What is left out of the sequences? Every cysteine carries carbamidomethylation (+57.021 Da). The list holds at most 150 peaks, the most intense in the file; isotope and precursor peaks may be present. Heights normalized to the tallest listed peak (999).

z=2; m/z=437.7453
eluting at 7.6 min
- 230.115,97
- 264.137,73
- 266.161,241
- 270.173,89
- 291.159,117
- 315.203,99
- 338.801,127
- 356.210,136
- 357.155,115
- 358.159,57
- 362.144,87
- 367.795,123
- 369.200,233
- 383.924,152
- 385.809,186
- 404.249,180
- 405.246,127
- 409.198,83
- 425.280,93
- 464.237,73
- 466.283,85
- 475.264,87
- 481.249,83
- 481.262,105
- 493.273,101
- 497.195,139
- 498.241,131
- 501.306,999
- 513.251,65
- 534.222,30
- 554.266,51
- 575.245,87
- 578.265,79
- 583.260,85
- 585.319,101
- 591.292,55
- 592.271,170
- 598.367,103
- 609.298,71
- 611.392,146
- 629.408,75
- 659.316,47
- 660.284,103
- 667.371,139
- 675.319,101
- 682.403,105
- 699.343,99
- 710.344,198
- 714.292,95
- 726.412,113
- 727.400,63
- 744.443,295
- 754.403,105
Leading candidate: MNKPLGSK (90%)
Calculated monoisotopic mass: 873.4742 Da | Error: +2.1 ppm | Explained intensity: 26% | Backbone bonds with an ion: 3 of 7 | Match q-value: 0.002 | Protein match: cysteine synthase (BAB1_1968, Q2YLV2) | Protein positions: 1-8 | Organism: Brucella abortus | Residues whose order the peaks leave open: M1-N2, L5-K8
Fragment annotation:
501.306 y(5)
404.249 y(4)
611.392 y(6)-H2O
357.155 b(3)-NH3
726.412 y(7)-NH3
315.203 y(6)^2+
629.408 y(6)
358.159 b(3)-NH3 13C

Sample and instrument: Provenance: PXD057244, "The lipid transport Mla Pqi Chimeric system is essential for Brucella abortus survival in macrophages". Biological source: Brucella abortus. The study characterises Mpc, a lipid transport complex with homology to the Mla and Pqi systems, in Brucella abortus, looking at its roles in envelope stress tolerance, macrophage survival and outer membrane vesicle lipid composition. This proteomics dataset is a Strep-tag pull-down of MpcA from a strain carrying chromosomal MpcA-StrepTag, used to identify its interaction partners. Sample details: material: cell lysate; extract: Strep-tag affinity pull-down of MpcA (MagStrep XT beads). Proteolytic enzyme: trypsin. Mass spectrometer: timsTOF Pro.